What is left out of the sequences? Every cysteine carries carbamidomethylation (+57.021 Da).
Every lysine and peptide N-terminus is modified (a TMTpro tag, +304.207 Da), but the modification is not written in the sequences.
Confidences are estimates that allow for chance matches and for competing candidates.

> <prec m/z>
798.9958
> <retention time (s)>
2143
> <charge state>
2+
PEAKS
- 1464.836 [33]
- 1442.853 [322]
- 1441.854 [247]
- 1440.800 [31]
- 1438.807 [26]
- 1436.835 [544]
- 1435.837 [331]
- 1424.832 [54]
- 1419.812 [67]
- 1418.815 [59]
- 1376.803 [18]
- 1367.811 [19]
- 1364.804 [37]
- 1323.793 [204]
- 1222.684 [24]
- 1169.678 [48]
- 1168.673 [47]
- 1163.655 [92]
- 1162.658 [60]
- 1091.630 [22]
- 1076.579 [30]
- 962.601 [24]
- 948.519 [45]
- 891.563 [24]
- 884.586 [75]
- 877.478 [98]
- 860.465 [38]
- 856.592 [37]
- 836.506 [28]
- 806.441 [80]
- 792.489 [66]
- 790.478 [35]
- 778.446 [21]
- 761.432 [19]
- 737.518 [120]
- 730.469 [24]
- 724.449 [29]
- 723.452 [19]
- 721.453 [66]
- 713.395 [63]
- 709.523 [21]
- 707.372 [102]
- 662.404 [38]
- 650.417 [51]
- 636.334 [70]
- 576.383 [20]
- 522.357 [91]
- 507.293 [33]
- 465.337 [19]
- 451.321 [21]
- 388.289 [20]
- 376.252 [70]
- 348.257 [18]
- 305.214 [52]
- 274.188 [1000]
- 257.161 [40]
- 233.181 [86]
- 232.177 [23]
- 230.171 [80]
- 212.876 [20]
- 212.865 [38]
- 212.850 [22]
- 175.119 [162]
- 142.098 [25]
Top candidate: KFPNIDVR
Confidence: strong
Other possibilities: n/a
Calculated monoisotopic mass: 1595.9645 Da
Source protein: Nck-associated protein 1-like (NCKAP1L, P55160)
Stretches of unproven order: P3-D6
Peak identities:
175.119: y1
274.188: y2
713.395: y6
860.465: y7
737.518: b1
884.586: b2
1323.793: b6
662.404: b6 2+
257.161: y2-NH3
709.523: a1
856.592: a2
790.478: p-NH3 2+
305.214: intact tag

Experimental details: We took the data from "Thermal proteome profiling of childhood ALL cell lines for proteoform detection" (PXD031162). The sample under study is from Homo sapiens. Experimental condition: material: cells; health: childhood B cell precursor acute lymphoblastic leukemia; extract: soluble protein after heat treatment; fraction: 56. Peptides were produced with trypsin as the protease. Instrument: Q Exactive HF, HCD.